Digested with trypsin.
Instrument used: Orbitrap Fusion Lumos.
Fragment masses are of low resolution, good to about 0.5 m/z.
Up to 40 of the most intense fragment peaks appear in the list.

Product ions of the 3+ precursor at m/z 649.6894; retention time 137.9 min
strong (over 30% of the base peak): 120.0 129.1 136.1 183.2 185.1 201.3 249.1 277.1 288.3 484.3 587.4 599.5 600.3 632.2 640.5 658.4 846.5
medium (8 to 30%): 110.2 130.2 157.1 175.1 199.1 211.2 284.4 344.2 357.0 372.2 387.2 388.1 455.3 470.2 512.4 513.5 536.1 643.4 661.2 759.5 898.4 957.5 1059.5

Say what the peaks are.
120.0 → F immonium
157.1 → y1-H2O
175.1 → y1
249.1 → a2
277.1 → b2
288.3 → y2
372.2 → b3-H2O
387.2 → y3
587.4 → y5
658.4 → y6
661.2 → b6
759.5 → y7
846.5 → y8
1059.5 → y11

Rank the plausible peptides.
EFIEAAQVGGVSTASIVIR
Chance of being right: 90%
Not ruled out: EFIEAAQVGGVSTASIVLR 10%
Leucine and isoleucine cannot be told apart here.

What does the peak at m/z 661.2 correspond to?
The peak at m/z 661.2 belongs to b6, i.e. the first 6 residues (EFIEAA), charge 1+.

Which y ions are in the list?
y1, y2, y3, y5, y6, y7, y8 and y11.